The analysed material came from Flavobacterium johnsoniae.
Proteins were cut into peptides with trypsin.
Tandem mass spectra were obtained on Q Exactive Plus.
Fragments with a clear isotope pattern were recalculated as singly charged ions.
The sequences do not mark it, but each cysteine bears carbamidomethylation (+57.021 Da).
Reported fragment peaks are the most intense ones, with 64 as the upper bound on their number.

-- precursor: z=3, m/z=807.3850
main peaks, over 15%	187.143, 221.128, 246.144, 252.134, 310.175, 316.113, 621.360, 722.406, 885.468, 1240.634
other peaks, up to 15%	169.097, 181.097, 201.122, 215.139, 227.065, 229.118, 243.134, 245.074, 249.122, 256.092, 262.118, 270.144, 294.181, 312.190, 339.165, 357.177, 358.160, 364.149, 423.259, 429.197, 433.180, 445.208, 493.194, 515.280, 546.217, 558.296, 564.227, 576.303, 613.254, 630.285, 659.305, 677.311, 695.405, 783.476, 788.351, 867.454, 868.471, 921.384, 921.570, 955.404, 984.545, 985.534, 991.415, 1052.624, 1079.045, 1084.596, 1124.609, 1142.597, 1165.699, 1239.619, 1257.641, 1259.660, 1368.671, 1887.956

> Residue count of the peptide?
It has 21 residues.

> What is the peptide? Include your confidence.
TFDEALEDLEDGTVYTPTIYK
Match confidence: 0.99
Not ruled out: none close

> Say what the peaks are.
187.143 [internal TI-CO], 201.122 [internal TV], 215.139 [internal TI], 221.128 [a2], 227.065 [internal DE-H2O], 229.118 [internal DL], 243.134 [internal LE], 245.074 [internal DE], 249.122 [b2], 294.181 [internal PTI-H2O], 310.175 [y2], 312.190 [internal PTI], 316.113 [internal DEA], 358.160 [internal LED], 364.149 [b3], 423.259 [y3], 429.197 [internal DEAL], 493.194 [b4], 546.217 [b5-H2O], 564.227 [b5], 621.360 [y5], 659.305 [b6-H2O], 677.311 [b6], 722.406 [y6], 788.351 [b7-H2O], 867.454 [y7-H2O], 885.468 [y7], 921.384 [b8], 984.545 [y8], 1142.597 [y10], 1239.619 [y11-H2O], 1257.641 [y11], 1368.671 [y12-H2O]

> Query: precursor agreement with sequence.
Calculated m/z 807.3846 implies an error of +0.5 ppm.

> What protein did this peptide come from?
Uncharacterized protein (SAMN05444388_104378, A0A1M5N236), residues 129 to 149.

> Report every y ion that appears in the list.
y2, y3, y5, y6, y7, y8, y10 and y11.

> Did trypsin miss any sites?
No missed sites.